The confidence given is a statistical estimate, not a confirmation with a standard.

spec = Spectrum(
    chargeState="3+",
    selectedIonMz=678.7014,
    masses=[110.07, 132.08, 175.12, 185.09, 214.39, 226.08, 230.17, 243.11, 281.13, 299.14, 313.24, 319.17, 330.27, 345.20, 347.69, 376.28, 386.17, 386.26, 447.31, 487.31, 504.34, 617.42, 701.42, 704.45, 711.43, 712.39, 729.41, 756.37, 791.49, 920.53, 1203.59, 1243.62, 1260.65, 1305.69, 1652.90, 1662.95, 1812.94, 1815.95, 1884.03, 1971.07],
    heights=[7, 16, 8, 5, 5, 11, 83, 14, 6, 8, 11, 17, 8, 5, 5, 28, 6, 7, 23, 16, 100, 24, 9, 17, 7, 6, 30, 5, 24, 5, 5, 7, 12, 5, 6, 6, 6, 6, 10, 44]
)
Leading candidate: NQEK[TMT6plex]PSNSESSLGAK[TMT6plex] - high, 99%
PTMs: a TMT 6/10/11-plex tag on K4 and a TMT 6/10/11-plex tag on K15
Molecular formula: C79[13C]8H146N22[15N]2O31
Calculated mass: 2033.0795 Da
Intensity explained: 70%
Cleavages seen: 10 of 14
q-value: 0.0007
Protein match: Nuclear speckle splicing regulatory protein 1 (NSRP1, Q9H0G5)
Protein positions: 485-499
Stretches of unproven order: N1-Q2, P5-S8
Ions assigned: y3 (504.34); tag ion (230.17); b4 (729.41); y1 (376.28); y6 (791.49); y4 (617.42); y2 (447.31); y5 (704.45); y3-17 (487.31); b2 (243.11); b2-17 (226.08); a4 (701.42); int PSN (299.14); b9 (1243.62); b4-17 (712.39); y12 (1662.95); int PSNS (386.17); int PSN-18 (281.13); y11 (1305.69); int PS (185.09); y7 (920.53)

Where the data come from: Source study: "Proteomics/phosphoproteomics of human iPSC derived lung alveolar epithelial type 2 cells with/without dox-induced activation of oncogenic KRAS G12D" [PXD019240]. Material from Homo sapiens was analysed. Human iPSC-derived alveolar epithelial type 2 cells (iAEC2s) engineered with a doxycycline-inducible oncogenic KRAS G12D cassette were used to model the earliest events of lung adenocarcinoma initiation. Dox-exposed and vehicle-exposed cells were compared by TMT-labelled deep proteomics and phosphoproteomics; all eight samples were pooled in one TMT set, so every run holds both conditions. Experimental condition: strain: iPSC line with NKX2-1 GFP and SFTPC tdTomato reporters; material: iPSC-derived alveolar epithelial type 2 cells; genotype: doxycycline-inducible KRAS G12D in AAVS1; extract: whole proteome; tmt mix: doxycycline vs vehicle. Cleavage enzyme: trypsin. Data acquired on Q Exactive HF-X. The peak lists were processed by MaxQuant, which moves fragments of known charge to their 1+ m/z.